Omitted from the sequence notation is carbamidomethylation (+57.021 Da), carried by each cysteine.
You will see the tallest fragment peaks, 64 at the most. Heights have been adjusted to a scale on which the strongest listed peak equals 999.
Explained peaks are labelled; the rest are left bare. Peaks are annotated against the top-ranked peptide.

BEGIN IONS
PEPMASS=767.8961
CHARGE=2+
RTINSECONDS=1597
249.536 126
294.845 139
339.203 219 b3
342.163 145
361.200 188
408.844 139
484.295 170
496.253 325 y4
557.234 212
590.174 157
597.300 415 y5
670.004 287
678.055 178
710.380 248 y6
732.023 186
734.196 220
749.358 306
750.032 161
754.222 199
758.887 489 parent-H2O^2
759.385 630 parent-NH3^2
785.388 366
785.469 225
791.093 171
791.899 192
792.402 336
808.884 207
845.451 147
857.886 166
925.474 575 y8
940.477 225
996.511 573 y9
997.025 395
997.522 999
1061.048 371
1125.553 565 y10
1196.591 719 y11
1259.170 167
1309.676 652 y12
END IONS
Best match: PQLAEANTLTYGTR (0.99)
Chemical formula: C66H107N19O23 | Theoretical neutral mass: 1533.7787 Da | Explained intensity: 44% | Cleavages seen: 8 of 13 | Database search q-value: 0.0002 | Order taken from the database: P1-Q2, N7-T8, Y11-R14

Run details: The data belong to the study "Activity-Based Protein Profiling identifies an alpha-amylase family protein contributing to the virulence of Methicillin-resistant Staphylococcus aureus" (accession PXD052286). Origin (species): Staphylococcus aureus. Conditions of this sample: strain: USA300 JE2; material: cells; medium: tryptic soy agar with 100 mM MgCl2; time: 24 h growth; extract: streptavidin enrichment of probe-labelled proteins. Digest: trypsin. Acquisition details: instrument LTQ Orbitrap, fragmentation CID.